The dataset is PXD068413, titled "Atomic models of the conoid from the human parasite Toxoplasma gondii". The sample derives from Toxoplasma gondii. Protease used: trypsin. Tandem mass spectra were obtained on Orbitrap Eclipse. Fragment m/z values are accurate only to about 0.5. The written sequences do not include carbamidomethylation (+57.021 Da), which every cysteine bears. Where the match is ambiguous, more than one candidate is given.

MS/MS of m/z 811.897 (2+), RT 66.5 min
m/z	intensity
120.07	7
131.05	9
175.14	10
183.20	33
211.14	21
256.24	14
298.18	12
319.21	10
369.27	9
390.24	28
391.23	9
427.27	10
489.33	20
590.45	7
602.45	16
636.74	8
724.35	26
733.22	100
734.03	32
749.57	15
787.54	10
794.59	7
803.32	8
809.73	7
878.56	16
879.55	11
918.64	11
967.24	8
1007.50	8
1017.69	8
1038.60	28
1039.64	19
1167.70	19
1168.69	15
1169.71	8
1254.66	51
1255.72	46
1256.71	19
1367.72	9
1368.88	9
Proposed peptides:
* SAPLSECEFLVASGR (high, 99%)
Mods: only the fixed ones; Formula: C69H111N19O24S; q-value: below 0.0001; Taxon: Toxoplasma gondii; Observed mass: 1621.779 Da; Order taken from the database: S1-A2, S13-G14
Marked peaks:
- 120.07: immonium F
- 131.05: a2
- 175.14: y1
- 256.24: b3
- 319.21: y3
- 369.27: b4
- 390.24: y4
- 391.23: y4 isotope
- 489.33: y5
- 602.45: y6
- 733.22: y13++
- 749.57: y7
- 878.56: y8
- 879.55: y8 isotope
- 1038.60: y9
- 1039.64: y9 isotope
- 1167.70: y10
- 1168.69: y10 isotope
- 1254.66: y11
- 1255.72: y11 isotope
- 1367.72: y12
- 1368.88: y12 isotope